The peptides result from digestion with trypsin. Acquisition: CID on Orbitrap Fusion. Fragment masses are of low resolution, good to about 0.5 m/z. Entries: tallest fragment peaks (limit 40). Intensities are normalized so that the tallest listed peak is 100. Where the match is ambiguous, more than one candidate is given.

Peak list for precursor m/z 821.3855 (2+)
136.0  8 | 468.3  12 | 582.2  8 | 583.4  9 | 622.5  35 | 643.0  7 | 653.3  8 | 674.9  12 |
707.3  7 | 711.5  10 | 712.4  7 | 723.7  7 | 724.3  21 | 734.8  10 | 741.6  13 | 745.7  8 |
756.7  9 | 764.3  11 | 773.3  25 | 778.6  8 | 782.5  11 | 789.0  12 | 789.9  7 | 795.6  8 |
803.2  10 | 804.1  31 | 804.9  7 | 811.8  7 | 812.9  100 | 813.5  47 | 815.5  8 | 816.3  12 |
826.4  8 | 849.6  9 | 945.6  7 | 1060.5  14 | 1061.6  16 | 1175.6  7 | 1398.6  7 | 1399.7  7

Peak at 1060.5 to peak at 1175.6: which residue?
Observed difference: 115.1. Matching residue: aspartate (D). Residue mass: 115.0.

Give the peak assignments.
y5 = 583.4, y6 = 711.5, y7 = 826.4, y9 = 1060.5, y10 = 1175.6, y12(2+) = 734.8, b5 = 582.2, b7 = 816.3, b12 = 1398.6, y4-H2O = 468.3, imm Y = 136.0, b12+i = 1399.7

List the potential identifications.
SSYEDYADKPLEKP
Confidence: firm

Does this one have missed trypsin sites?
Zero missed sites.